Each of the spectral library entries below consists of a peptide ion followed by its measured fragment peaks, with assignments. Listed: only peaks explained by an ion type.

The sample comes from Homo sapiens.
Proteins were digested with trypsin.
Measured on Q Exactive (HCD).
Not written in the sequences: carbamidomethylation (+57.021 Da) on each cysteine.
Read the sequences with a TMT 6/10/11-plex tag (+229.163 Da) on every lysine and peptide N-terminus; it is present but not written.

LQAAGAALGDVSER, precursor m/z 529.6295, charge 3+
[158.0923, 11%] <y_1-NH3>
[175.1188, 41%] <y_1>
[230.1700, 100%] <intact tag>
[343.2543, 4%] <b_1>
[471.3143, 22%] <b_2>
[490.2621, 19%] <y_4>
[542.3496, 11%] <b_3>
[662.3143, 21%] <y_6>
[670.4080, 36%] <b_5>
[741.4438, 16%] <b_6>
[775.3958, 11%] <y_7>
[812.4801, 6%] <b_7>
Estimated confidence: confident, 99%